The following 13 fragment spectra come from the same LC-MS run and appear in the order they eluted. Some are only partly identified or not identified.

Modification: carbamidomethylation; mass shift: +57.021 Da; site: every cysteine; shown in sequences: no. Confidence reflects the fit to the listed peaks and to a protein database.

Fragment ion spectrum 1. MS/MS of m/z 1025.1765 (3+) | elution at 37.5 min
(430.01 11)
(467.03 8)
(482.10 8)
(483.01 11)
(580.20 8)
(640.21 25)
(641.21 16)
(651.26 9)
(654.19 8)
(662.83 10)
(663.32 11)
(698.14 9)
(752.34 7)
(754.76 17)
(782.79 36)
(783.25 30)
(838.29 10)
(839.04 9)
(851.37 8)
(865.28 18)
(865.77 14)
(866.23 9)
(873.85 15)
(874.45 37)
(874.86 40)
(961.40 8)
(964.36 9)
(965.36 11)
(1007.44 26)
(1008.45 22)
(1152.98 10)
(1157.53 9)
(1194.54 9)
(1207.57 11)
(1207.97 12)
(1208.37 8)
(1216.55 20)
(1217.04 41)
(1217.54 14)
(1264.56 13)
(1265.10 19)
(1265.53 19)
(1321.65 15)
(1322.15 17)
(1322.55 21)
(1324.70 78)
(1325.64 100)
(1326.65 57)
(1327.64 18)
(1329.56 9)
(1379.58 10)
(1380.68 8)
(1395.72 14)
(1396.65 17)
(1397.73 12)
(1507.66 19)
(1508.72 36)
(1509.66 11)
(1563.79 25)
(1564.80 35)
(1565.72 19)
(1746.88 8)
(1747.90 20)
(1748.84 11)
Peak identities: 430.01 y4; 640.21 y6 +PL; 1324.70 y13; 662.83 y13^2; 1395.72 y14 +A; 1563.79 y16 +PA; 782.79 y16^2; 1379.58 b15; 1507.66 b16 +Q; 754.76 b16^2; 838.29 b18^2 +PA; 1746.88 b19 +A; 873.85 b19^2; 1216.55 b26^2; 1265.10 b27^2 +P; 961.40 y30-NH3^3; 752.34 b9-NH3; 1007.44 b11-H2O; 1380.68 b15 M+1
Ranked matches:
  DGTAAKPAGQQPAGEQPAAPATDTAQPLPDAK isolated at M+3	0.70
  DGTAAKPAGQQPAGEQPAAPATDTAQ[Deamidated]PLPDAK isolated at M+2	0.05
  DGTAAKPAGQQ[Deamidated]PAGEQPAAPATDTAQPLPDAK isolated at M+2	0.05
  DGTAAKPAGQ[Deamidated]QPAGEQPAAPATDTAQPLPDAK isolated at M+2	0.05
  another sequence or form	0.15
Deamidation and a 13C precursor both add about 1 Da.

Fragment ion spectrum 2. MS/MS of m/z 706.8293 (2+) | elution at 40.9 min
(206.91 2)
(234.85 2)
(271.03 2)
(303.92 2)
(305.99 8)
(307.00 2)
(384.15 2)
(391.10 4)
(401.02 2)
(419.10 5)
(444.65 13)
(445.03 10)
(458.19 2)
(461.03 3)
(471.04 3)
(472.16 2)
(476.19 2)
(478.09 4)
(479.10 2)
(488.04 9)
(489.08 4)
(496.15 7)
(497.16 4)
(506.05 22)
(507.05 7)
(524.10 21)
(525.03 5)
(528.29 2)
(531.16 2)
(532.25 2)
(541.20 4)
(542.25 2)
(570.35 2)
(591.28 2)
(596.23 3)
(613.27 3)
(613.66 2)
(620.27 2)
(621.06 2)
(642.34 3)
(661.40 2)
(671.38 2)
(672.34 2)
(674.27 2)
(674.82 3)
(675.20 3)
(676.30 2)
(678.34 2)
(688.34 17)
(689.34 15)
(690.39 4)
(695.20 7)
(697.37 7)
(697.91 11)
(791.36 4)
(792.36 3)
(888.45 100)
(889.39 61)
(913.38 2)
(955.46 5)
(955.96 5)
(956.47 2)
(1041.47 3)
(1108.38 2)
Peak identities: 791.36 y6; 888.45 y7 +P; 444.65 y7^2; 524.10 b5; 506.05 b5-H2O; 496.15 a5; 697.37 precursor-H2O^2; 507.05 b5-H2O M+1; 525.03 b5 M+1; 889.39 y7 M+1
Ranked matches:
  TSDGYPPYNIER isolated at M+1	0.65
  another sequence or form	0.35

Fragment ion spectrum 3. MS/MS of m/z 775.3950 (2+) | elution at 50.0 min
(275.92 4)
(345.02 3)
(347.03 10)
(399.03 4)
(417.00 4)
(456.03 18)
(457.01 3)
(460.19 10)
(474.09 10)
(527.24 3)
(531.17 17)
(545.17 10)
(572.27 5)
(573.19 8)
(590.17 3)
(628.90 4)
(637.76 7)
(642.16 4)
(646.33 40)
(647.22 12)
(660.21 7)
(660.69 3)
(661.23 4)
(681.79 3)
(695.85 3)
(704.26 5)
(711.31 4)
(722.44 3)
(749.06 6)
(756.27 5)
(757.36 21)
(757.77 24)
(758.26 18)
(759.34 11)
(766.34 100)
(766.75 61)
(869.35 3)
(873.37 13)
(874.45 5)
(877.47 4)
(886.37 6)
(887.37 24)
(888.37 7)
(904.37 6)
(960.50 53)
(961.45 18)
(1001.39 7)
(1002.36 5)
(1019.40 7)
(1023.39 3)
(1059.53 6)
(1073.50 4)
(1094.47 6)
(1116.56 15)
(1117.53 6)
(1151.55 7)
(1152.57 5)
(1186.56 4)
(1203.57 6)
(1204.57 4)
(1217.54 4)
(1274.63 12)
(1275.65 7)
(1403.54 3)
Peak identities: 347.03 y3 +AEK; 460.19 y4 +I; 531.17 y5 +A; 646.33 y6 +N[Deamidated]; 759.34 y7 +I; 873.37 y8 +N; 960.50 y9 +S; 1059.53 y10 +V; 1116.56 y11 +G; 1217.54 y12 +T; 1274.63 y13 +G; 637.76 y13^2; 711.31 y14^2 +F; 590.17 b6; 904.37 b9 +SNI; 1019.40 b10 +N[Deamidated]; 1203.57 b12 +AI; 417.00 b4-NH3; 474.09 b5-NH3; 572.27 b6-H2O; 573.19 b6-NH3; 660.21 b7-NH3; 886.37 b9-H2O; 887.37 b9-NH3; 1001.39 b10-H2O; 1073.50 b11-NH3; 1186.56 b12-NH3; 766.34 precursor-H2O^2; 647.22 y6 M+1; 874.45 y8 M+1; 888.37 b9-NH3 M+1; 961.45 y9 M+1; 1117.53 y11 M+1; 1204.57 b12 M+1; 1275.65 y13 M+1
Ranked matches:
  QFGTGVSNIN[Deamidated]AIAEK	0.99

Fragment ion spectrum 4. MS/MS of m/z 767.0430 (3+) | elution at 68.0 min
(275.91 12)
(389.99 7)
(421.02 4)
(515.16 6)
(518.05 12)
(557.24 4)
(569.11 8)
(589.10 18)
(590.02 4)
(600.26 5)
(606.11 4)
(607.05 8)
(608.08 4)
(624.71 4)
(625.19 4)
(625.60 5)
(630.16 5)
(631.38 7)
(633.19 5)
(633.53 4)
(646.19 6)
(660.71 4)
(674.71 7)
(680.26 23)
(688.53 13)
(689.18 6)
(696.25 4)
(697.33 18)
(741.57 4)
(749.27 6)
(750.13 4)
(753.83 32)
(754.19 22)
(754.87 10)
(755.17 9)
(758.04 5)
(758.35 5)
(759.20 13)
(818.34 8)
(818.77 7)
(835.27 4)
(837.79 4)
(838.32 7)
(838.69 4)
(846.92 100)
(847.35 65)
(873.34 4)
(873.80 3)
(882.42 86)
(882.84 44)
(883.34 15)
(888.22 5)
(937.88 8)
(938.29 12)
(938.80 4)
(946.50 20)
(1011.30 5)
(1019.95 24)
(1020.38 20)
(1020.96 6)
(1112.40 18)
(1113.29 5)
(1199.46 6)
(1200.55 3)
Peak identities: 759.20 y7; 633.53 y11^2; 697.33 y12^2 +Q; 753.83 y13^2 +L; 818.34 y14^2 +E; 846.92 y15^2 +G; 882.42 y16^2 +A; 946.50 y17^2 +Q; 1019.95 y18^2 +F; 688.53 y12-H2O^2; 646.19 b6-H2O; 518.05 b9^2 or b4-H2O; 589.10 b5-H2O or y16^3
Ranked matches:
  EMFQAGELQQHLQEN[Deamidated]GIAVR	0.98

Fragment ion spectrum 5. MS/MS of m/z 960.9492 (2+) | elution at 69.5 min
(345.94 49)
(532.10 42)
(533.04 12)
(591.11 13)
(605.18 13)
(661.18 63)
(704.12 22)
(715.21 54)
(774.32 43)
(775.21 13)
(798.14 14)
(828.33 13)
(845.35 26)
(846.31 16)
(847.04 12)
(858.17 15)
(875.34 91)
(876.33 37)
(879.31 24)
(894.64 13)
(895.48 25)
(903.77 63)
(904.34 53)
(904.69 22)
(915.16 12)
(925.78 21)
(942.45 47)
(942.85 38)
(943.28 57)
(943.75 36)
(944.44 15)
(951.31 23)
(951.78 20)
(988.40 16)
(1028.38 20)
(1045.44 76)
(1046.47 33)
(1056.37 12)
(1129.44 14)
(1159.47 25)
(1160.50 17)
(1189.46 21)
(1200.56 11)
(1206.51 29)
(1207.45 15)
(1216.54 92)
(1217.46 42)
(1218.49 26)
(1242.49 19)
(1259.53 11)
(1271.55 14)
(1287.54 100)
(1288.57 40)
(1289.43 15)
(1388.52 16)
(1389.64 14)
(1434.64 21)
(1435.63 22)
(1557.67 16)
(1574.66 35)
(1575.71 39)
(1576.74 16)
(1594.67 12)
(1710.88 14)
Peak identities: 345.94 y3 +GNR; 532.10 y5 +AD; 661.18 y6 +E; 774.32 y7 +L; 875.34 y8 +T; 988.40 y9 +L; 1045.44 y10 +G; 1160.50 y11 +N[Deamidated]; 1217.46 y12 +G; 1288.57 y13 +A; 1435.63 y14 +F; 904.34 y17^2 +PDC; 704.12 b6; 1575.71 b15; 1200.56 y12-NH3; 1271.55 y13-NH3; 895.48 y17-H2O^2; 1129.44 b11-H2O; 1242.49 b12-H2O; 1557.67 b15-H2O; 605.18 a5; 1028.38 b10-H2O or y10-NH3; 951.78 precursor-H2O^2; 533.04 y5 M+1; 775.21 y7 M+1; 1218.49 y12 M+1; 1289.43 y13 M+1; 1576.74 b15 M+1
Ranked matches:
  LPDCFAGN[Deamidated]GLTLEADGNR	0.90

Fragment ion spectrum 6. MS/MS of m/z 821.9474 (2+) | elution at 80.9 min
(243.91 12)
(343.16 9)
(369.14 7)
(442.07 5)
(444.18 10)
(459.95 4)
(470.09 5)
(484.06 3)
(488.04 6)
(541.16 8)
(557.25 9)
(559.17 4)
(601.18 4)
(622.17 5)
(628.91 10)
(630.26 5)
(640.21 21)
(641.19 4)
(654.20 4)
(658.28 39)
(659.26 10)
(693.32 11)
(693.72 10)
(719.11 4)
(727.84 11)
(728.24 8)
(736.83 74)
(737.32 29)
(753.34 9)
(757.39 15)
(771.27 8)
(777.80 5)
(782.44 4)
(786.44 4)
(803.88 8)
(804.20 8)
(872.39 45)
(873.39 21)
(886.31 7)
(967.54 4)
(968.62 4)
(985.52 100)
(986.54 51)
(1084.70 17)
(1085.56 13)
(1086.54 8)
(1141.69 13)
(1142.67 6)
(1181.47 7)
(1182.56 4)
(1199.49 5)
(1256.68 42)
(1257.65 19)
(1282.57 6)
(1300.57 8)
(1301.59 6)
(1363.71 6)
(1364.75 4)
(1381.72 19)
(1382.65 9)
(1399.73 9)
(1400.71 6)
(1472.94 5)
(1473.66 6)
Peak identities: 243.91 y2 +PK; 343.16 y3 +V; 444.18 y4 +T; 557.25 y5 +L; 757.39 y7 +VT; 872.39 y8 +D; 985.52 y9 +L; 1084.70 y10 +V; 1141.69 y11 +G; 1256.68 y12 +N[Deamidated]; 628.91 y12^2; 693.32 y13^2 +E; 736.83 y14^2 +S; 786.44 y15^2 +V; 559.17 b6; 771.27 b8 +VL; 886.31 b9 +D; 1199.49 b12 +VTL; 1300.57 b13 +T; 1399.73 b14 +V; 727.84 y14-H2O^2; 369.14 b4-H2O; 484.06 b5-H2O; 541.16 b6-H2O; 640.21 b7-H2O; 753.34 b8-H2O; 1181.47 b12-H2O; 1282.57 b13-H2O; 1381.72 b14-H2O; 630.26 a7; 658.28 b7 or y6; 873.39 y8 M+1; 986.54 y9 M+1; 1085.56 y10 M+1; 1142.67 y11 M+1; 1257.65 y12 M+1; 1301.59 b13 M+1; 1400.71 b14 M+1
Ranked matches:
  AVSEN[Deamidated]GVLDVTLTVPK	0.90

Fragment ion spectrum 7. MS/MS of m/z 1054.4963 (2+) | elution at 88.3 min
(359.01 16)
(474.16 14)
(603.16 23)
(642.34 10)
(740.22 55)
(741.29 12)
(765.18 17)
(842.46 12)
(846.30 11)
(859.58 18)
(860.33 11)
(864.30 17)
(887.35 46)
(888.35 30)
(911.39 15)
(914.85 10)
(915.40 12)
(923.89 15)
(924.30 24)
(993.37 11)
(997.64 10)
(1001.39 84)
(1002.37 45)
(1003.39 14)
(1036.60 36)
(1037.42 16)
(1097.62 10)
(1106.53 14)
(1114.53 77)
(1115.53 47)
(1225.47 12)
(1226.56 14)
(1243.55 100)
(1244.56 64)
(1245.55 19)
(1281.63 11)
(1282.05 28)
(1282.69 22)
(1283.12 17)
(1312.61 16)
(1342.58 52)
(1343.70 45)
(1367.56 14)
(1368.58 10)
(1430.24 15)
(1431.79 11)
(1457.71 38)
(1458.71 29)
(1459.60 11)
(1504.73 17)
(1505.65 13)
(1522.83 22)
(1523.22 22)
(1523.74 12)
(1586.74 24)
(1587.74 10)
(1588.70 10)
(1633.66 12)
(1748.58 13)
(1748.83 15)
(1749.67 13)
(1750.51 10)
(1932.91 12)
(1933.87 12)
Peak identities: 474.16 y4; 603.16 y5 +E; 740.22 y6 +H; 887.35 y7 +F; 1001.39 y8 +N; 1114.53 y9 +L; 1243.55 y10 +E; 1342.58 y11 +V; 1457.71 y12 +D; 1586.74 y13 +E; 859.58 y14^2 +M; 924.30 y15^2 +E; 997.64 y16^2 +F; 765.18 b6; 864.30 b7 +V; 993.37 b8 +E; 1106.53 b9 +L; 1367.56 b11 +NF; 1504.73 b12 +H; 1633.66 b13 +E; 1748.58 b14 +D; 1932.91 b16 +AL; 1225.47 y10-H2O; 1226.56 y10-NH3; 914.85 y15-H2O^2; 846.30 b7-H2O; 741.29 y6 M+1; 888.35 y7 M+1; 1002.37 y8 M+1; 1115.53 y9 M+1; 1244.56 y10 M+1; 1343.70 y11 M+1; 1368.58 b11 M+1; 1458.71 y12 M+1; 1505.65 b12 M+1; 1587.74 y13 M+1; 1933.87 b16 M+1
Ranked matches:
  LFEMEDVELNFHEDALR isolated at M+1	0.99

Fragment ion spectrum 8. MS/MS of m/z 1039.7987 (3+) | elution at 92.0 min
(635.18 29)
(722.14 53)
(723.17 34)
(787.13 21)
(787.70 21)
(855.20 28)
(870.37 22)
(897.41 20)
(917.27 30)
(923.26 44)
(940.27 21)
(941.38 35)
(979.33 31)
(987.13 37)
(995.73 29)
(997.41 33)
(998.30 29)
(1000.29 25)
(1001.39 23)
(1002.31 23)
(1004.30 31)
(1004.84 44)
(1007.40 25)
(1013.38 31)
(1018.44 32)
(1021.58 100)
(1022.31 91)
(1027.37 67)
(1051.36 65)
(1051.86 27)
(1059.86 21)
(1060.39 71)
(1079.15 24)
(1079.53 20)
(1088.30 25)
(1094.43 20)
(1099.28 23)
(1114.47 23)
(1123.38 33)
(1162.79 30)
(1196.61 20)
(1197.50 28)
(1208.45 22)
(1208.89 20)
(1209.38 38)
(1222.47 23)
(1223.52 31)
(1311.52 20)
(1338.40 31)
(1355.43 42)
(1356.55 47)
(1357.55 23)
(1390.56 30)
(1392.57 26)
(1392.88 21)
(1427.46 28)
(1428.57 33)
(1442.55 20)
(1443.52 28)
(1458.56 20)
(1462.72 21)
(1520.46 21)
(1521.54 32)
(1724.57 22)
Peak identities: 941.38 y9; 787.70 y15^2; 1060.39 y20^2; 1196.61 y23^2 +EGS; 997.41 b9; 1094.43 b10 +P; 1223.52 b11 +E; 1088.30 b20^2; 1392.57 y26-H2O^2; 1079.15 b20-H2O^2; 1002.31 b18^2 or y19-H2O^2; 1427.46 b13 or b27^2
Ranked matches:
  TLVYCSEGSPEGFDPSLYTAGTTFDASSR isolated at M+2	0.45
  another sequence or form	0.55

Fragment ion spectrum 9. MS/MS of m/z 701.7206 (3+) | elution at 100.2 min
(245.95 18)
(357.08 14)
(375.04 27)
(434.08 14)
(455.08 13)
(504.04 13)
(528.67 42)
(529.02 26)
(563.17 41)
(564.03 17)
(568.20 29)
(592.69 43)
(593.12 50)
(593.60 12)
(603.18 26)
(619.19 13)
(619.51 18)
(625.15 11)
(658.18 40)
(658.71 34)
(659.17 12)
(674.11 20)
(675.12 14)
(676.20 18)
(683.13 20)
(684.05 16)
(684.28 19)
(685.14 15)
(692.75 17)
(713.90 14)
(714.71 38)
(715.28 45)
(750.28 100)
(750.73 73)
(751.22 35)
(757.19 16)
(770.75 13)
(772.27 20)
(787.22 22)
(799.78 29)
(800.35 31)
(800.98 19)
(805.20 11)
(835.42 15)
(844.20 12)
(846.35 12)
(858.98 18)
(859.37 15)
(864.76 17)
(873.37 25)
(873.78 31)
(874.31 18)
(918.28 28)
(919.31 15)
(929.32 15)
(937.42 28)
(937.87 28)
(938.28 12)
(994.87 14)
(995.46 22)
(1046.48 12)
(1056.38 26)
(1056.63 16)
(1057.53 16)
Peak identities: 434.08 y3 +VCR; 563.17 y4 +E; 676.20 y5 +I; 846.35 y7 +GL; 1056.38 y9 +PL; 528.67 y9^2; 593.12 y10^2 +K; 658.18 y11^2 +M; 715.28 y12^2 +I; 750.28 y13^2 +A; 800.35 y14^2 +V; 873.78 y15^2 +F; 937.87 y16^2 +Q; 994.87 y17^2 +D; 357.08 b3 +IDQ; 504.04 b4 +F; 603.18 b5 +V; 674.11 b6 +A; 787.22 b7 +I; 918.28 b8 +M; 1046.48 b9 +K; 713.90 b13^2; 770.75 b14^2 +I; 772.27 y6-NH3; 564.03 y4 M+1; 919.31 b8 M+1
Ranked matches:
  IDQFVAIMKPLGLIEVCR isolated at M+1	0.99

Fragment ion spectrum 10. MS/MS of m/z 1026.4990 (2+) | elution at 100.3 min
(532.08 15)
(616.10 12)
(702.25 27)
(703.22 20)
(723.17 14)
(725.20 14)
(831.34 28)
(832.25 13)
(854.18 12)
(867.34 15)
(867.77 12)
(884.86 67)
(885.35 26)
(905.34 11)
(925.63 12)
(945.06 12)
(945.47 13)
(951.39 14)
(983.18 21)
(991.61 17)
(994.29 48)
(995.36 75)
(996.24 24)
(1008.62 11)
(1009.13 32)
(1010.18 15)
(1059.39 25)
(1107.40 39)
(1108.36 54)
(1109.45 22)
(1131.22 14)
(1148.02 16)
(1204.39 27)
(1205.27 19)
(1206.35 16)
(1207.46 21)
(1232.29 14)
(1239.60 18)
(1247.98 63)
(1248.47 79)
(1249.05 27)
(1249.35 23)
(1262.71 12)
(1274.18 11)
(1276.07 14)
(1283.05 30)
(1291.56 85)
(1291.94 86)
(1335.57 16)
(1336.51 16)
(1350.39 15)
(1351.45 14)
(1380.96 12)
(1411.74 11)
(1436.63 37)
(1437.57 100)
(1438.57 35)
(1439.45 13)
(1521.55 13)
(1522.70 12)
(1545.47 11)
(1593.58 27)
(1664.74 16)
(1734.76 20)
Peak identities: 532.08 y5; 702.25 y7 +GI; 831.34 y8 +E; 994.29 y9 +Y; 1107.40 y10 +I; 1335.57 y12 +EV; 1436.63 y13 +T; 1734.76 y17; 925.63 y18^2 +N[Deamidated]; 616.10 b7; 945.47 b10 +TEV; 1350.39 b13 +IYE; 1204.39 b12-NH3; 832.25 y8 M+1; 1205.27 b12-NH3 M+1; 1336.51 y12 M+1; 1351.45 b13 M+1
Ranked matches:
  AMN[Deamidated]AAGVTEVIYEGINVGDK	0.90

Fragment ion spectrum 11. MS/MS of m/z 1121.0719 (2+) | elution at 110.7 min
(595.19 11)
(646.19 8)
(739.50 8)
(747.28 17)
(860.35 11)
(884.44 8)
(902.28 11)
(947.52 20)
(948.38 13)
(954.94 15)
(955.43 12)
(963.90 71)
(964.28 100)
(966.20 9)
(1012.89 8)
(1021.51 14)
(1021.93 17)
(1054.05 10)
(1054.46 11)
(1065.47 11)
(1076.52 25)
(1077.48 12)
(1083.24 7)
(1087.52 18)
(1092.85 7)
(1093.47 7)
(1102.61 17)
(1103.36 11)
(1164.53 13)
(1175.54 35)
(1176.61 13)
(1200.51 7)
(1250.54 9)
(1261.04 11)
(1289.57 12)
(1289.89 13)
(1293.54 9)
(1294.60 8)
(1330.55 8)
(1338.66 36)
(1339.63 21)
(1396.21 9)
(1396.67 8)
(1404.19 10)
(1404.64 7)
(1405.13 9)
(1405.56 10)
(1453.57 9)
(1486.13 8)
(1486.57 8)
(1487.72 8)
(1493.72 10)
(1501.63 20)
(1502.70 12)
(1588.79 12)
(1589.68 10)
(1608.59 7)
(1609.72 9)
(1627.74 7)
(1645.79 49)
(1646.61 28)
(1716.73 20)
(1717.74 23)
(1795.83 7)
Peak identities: 646.19 y6; 747.28 y7 +T; 860.35 y8 +L; 947.52 y9 +S; 1076.52 y10 +E; 1175.54 y11 +V; 1338.66 y12 +Y; 1501.63 y13 +Y; 1588.79 y14 +S; 1645.79 y15 +G; 1716.73 y16 +A; 964.28 y18^2 +PL; 1021.93 y19^2 +D; 595.19 b6; 739.50 b8 +GS; 902.28 b9 +Y; 1065.47 b10 +Y; 1164.53 b11 +V; 1293.54 b12 +E; 1493.72 b14 +SL; 1627.74 y15-H2O; 884.44 b9-H2O; 948.38 y9 M+1; 1077.48 y10 M+1; 1176.61 y11 M+1; 1294.60 b12 M+1; 1339.63 y12 M+1; 1502.70 y13 M+1; 1589.68 y14 M+1; 1646.61 y15 M+1; 1717.74 y16 M+1
Ranked matches:
  VVDPLAGSYYVESLTAELADK isolated at M+1	0.99

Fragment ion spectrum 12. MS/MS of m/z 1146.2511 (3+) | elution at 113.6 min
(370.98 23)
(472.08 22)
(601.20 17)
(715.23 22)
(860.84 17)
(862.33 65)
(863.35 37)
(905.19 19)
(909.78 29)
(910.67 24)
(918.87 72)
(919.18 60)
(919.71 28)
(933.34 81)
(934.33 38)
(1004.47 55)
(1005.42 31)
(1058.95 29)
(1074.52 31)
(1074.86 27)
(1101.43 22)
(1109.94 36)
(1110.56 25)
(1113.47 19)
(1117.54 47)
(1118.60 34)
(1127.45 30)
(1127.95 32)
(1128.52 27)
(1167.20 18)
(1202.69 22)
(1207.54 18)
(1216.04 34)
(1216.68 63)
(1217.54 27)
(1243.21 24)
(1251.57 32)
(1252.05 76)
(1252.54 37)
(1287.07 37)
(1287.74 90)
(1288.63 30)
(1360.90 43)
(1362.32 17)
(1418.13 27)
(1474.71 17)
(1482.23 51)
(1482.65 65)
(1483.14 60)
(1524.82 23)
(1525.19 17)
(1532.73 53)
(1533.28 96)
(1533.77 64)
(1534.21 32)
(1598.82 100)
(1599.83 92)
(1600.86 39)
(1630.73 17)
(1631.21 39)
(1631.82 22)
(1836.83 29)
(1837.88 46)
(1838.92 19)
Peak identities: 370.98 y3 +PVR; 472.08 y4 +T; 601.20 y5 +E; 715.23 y6 +N; 862.33 y7 +F; 933.34 y8 +A; 1004.47 y9 +A; 1117.54 y10 +L; 1216.68 y11 +V; 1287.74 y12 +A; 1598.82 y15 +PTL; 905.19 b8; 1836.83 b17; 918.87 b17^2; 1074.52 b20^2 +PTL; 1109.94 b21^2 +A; 1216.04 b23^2 +VL; 1252.05 b24^2 +A; 1287.07 b25^2 +A; 1360.90 b26^2 +F; 1418.13 b27^2 +N; 1482.65 b28^2 +E; 1532.73 b29^2 +T; 1631.21 b31^2 +PV; 909.78 b17-H2O^2; 860.84 b16-NH3^2 or b16-H2O^2; 1101.43 b21-NH3^2 or b21-H2O^2; 863.35 y7 M+1; 934.33 y8 M+1; 1005.42 y9 M+1; 1118.60 y10 M+1; 1217.54 y11 M+1; 1288.63 y12 M+1; 1599.83 y15 M+1
Ranked matches:
  FPHLPAEIDGSQMQDAVPTLAVLAAFNETPVR isolated at M+2	0.80
  FPHLPAEIDGSQMQDAVPTIAVLAAFNETPVR isolated at M+2	0.05
The I/L forms fit the peaks equally well.

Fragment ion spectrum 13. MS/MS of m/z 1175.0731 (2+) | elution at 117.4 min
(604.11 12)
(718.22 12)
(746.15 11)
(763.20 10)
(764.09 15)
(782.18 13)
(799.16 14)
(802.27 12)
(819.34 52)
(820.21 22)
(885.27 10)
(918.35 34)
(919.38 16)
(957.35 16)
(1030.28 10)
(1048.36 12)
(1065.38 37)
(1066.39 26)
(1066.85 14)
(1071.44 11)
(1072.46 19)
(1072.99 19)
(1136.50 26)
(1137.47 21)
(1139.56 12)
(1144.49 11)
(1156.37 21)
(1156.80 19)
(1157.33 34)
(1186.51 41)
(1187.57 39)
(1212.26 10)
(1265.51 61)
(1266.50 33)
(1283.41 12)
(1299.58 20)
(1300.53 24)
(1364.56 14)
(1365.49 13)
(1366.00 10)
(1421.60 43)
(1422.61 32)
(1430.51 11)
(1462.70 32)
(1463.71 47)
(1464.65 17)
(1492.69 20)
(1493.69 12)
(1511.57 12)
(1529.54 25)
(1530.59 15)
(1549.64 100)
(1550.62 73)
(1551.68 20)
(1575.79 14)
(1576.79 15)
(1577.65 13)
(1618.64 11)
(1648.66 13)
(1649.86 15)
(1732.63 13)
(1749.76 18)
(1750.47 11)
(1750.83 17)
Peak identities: 604.11 y5; 718.22 y6 +N; 819.34 y7 +T; 918.35 y8 +V; 1065.38 y9 +F; 1136.50 y10 +A; 1265.51 y11 +E; 1364.56 y12 +V; 1421.60 y13 +G; 1492.69 y14 +A; 1549.64 y15 +G; 1648.66 y16 +V; 1749.76 y17 +T; 1066.85 y20^2 +YGY; 799.16 b7; 1283.41 b13; 1430.51 b14 +F; 1529.54 b15 +V; 802.27 y7-NH3; 782.18 b7-NH3; 1511.57 b15-H2O; 820.21 y7 M+1; 919.38 y8 M+1; 1137.47 y10 M+1; 1266.50 y11 M+1; 1365.49 y12 M+1; 1422.61 y13 M+1; 1493.69 y14 M+1; 1530.59 b15 M+1; 1550.62 y15 M+1; 1649.86 y16 M+1
Ranked matches:
  TNYGYTVGAGVEAFVTNNITTR isolated at M+1	0.85
  another sequence or form	0.15

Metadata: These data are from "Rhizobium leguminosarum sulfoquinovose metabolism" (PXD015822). Sample species: Rhizobium cf. leguminosarum. Conditions of this sample: material: whole cell lysate; treatment: sulfoquinovose. Protease for the digest: trypsin. MS/MS on LTQ Orbitrap Elite, fragmentation by CID. MS2 resolution: low (0.5 m/z tolerance).